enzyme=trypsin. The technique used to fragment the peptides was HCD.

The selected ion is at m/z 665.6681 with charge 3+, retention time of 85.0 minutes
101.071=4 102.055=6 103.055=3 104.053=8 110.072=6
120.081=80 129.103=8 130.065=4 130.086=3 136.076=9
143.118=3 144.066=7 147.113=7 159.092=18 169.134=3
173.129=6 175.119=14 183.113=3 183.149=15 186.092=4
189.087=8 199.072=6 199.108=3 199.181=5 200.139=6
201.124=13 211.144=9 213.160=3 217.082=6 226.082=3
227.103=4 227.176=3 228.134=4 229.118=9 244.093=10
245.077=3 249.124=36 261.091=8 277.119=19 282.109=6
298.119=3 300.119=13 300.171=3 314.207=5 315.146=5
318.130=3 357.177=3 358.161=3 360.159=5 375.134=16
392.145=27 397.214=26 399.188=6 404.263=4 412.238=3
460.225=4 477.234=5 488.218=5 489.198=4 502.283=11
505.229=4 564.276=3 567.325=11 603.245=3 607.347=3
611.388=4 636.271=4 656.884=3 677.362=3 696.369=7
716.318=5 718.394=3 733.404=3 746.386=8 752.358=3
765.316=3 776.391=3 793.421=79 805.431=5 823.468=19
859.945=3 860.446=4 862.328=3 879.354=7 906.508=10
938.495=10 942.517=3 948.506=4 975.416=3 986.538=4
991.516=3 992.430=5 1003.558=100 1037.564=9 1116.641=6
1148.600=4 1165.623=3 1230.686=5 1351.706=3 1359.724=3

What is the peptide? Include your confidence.
  FEDLMENLPLPEYTKR (99%)

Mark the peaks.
{"y_1": 175.119, "y_3": 404.263, "y_4": 567.325, "y_5": 696.369, "y_6": 793.421, "y_6^2+": 397.214, "y_7": 906.508, "y_8": 1003.558, "y_8^2+": 502.283, "y_9": 1116.641, "y_10": 1230.686, "y_11": 1359.724, "y_14^2+": 859.945, "b_2": 277.119, "b_3": 392.145, "b_4": 505.229, "b_5": 636.271, "b_6": 765.316, "b_7": 879.354, "y_6-NH3": 776.391, "y_8-NH3": 986.538, "b_7-NH3": 862.328, "b_8-NH3": 975.416, "a_2": 249.124, "a_4": 477.234, "int LP-CO": 183.149, "int PE-CO": 199.108, "int NL-CO": 200.139, "int DL-CO": 201.124, "int LP": 211.144, "int ED-CO": 217.082, "int EN-H2O": 226.082, "int PE": 227.103, "int NL": 228.134, "int DL": 229.118, "int EN": 244.093, "int ED": 245.077, "int ME": 261.091, "int ENL": 357.177, "int EDL": 358.161, "int DLM": 360.159, "int MEN": 375.134, "int LMEN": 488.218, "imm(E)": 102.055, "imm(M)": 104.053, "imm(F)": 120.081, "imm(Y)": 136.076, "y_14^2+ iso1": 860.446}

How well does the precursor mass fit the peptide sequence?
Theory gives m/z 665.6679; the error is then +0.3 ppm.

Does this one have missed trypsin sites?
missed=1; after K15.

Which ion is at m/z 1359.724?
At m/z 1359.724 the ion is y_11, which denotes the last 11 residues (ENLPLPEYTKR), charge 1+.

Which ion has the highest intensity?
Ion: y_8. m/z: 1003.558. Corresponds to the last 8 residues (PLPEYTKR), charge 1+.